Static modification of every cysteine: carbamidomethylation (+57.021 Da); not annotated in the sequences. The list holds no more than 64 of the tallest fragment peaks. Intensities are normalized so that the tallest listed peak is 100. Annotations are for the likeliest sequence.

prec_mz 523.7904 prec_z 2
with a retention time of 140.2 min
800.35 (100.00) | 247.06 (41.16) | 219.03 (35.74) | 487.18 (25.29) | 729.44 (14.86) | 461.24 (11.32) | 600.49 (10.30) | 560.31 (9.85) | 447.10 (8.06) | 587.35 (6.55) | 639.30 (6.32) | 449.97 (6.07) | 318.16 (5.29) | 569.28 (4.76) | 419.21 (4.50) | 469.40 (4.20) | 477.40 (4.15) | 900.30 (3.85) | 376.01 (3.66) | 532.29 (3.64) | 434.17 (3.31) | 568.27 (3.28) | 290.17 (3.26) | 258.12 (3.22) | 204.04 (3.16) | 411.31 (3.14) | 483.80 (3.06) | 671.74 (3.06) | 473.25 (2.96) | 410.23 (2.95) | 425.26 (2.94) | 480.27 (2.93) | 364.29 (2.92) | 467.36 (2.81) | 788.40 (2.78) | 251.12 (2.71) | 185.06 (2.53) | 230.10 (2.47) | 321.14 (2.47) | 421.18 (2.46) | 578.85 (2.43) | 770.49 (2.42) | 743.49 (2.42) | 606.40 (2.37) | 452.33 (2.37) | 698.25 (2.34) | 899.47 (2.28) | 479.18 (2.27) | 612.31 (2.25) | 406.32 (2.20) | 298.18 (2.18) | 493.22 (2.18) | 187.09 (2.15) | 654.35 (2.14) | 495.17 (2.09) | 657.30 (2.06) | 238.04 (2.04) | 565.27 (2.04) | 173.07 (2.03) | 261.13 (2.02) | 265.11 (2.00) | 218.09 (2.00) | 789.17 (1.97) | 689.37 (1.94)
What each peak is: 204.04 -> y2 +GK; 487.18 -> y4 +PW; 729.44 -> y6 +EL; 800.35 -> y7 +A; 899.47 -> y8 +V; 247.06 -> b2 +FV; 318.16 -> b3 +A; 447.10 -> b4 +E; 560.31 -> b5 +L; 657.30 -> b6 +P; 900.30 -> b8 +WG; 639.30 -> b6-H2O; 219.03 -> a2; 290.17 -> a3; 532.29 -> a5
Putative peptide: FVAELPWGK
Assignment confidence: 0.99
Modified residues: none
Chemical formula: C52H75N11O12
Calculated mass: 1045.5597 Da
Mass error: +6.3 ppm
Share of listed intensity explained: 63%
Backbone bonds with an ion: 8 of 8
Neutral mass: 1045.566 Da

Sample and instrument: Sample: Leishmania donovani. Sample conditions: strain: HU3; material: promastigote cells; time: mid-logarithmic growth phase; medium: RPMI with 10% fetal bovine serum and hemin. Digestion was done with trypsin. The measurements were made on LTQ Orbitrap Velos. Expect fragment mass errors of up to 0.5 m/z.